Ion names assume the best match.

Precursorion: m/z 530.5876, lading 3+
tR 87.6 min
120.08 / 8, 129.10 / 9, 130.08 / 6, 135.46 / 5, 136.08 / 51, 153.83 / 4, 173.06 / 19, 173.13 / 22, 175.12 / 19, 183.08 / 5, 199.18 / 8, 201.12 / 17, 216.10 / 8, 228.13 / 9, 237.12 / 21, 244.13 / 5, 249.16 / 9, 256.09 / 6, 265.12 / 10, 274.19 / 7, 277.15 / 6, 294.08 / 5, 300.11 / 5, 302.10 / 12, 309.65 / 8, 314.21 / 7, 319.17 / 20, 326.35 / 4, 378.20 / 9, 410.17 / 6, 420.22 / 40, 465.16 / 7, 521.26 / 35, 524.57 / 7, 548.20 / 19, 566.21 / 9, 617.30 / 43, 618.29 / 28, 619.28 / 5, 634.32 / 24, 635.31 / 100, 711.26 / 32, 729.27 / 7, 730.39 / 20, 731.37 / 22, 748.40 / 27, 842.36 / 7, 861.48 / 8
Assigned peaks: 635.31 y6, 136.08 imm(Y), 617.30 y6-H2O, 420.22 y4, 521.26 y5, 711.26 b6-H2O, 618.29 y6-NH3, 748.40 y7, 731.37 y7-NH3, 237.12 internal YT-CO, 730.39 y7-H2O, 319.17 y3, 173.06 b2, 548.20 b5-H2O, 175.12 y1, 302.10 b3, 265.12 internal YT, 228.13 internal IN, 566.21 b5, 378.20 internal TYI, 249.16 internal YI-CO, 216.10 internal NT, 861.48 y8, 309.65 y6-NH3++, 842.36 b7, 465.16 b4, 729.27 b6, 277.15 internal YI
Likeliest peptide: N[+0.9840]GEYTYIINTTSGR
Match confidence: confident, 98%
Modified residues: deamidation on N1
Elemental formula: C68H104N18O26
Calculated monoisotopic mass: 1588.7369 Da
Mass error: +2.5 ppm
Observed mass: 1588.741 Da
Residues the ladder does not order: N1-G2, S12-G13

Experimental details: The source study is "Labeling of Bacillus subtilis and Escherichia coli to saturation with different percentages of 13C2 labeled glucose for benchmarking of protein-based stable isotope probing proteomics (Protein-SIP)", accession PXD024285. The study covers Escherichia coli and Bacillus subtilis subsp. subtilis 6051-HGW. Sample details: strain: K12; material: cells; medium: M9 minimal medium with glucose; treatment: glucose-2-13C labeling; dose: 0% 13C2 glucose (natural abundance). Protease for the digest: trypsin. Instrument = Q Exactive Plus; fragmentation = HCD.